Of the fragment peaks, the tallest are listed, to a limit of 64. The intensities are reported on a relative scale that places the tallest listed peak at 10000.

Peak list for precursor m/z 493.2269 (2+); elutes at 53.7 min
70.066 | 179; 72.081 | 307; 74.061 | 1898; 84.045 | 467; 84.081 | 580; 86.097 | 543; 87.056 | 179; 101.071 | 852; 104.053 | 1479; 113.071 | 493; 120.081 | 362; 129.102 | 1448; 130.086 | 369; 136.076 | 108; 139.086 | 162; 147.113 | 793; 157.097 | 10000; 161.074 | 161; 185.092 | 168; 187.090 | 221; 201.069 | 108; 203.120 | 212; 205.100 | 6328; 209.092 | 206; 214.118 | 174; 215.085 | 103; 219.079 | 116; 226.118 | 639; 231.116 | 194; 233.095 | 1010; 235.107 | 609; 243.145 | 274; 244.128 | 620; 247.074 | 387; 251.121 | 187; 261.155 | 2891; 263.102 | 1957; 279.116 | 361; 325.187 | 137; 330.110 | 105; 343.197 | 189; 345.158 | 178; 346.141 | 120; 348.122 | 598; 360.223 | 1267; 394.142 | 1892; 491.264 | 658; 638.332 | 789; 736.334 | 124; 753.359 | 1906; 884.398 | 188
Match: TMDFMVNK (99%)
Modified residues: none | Chemical formula: C42H68N10O13S2 | Theoretical neutral mass: 984.4409 Da | Precursor error: -1.6 ppm | Intensity explained: 68% | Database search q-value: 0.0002 | Measured neutral mass: 984.439 Da | Stretches of unproven order: none
Fragment assignments: y(1) = 147.113; y(2) = 261.155; y(3) = 360.223; y(4) = 491.264; y(5) = 638.332; y(6) = 753.359; y(7) = 884.398; b(2) = 233.095; b(3) = 348.122; y(1)-H2O = 129.102; y(1)-NH3 = 130.086; y(2)-H2O = 243.145; y(2)-NH3 = 244.128; y(3)-NH3 = 343.197; y(6)-NH3 = 736.334; b(2)-H2O = 215.085; b(3)-H2O = 330.110; a(1) = 74.061; a(2) = 205.100; internal MV-CO = 203.120; internal VN = 214.118; internal MD-CO = 219.079; internal MV = 231.116; internal DF-CO = 235.107; internal MD = 247.074; internal FM-CO = 251.121; internal DF = 263.102; internal FM = 279.116; internal MVN = 345.158; internal MDF = 394.142; immonium V = 72.081; immonium K-NH3 = 84.081; immonium N = 87.056; immonium M = 104.053; immonium F = 120.081

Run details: The sample was sourced from Segatella baroniae B14. Recorded for this sample: strain: B14; material: cells; medium: M2-B. Proteins were digested with trypsin. Mass spectrometer: Q Exactive HF. Fragmentation method: HCD.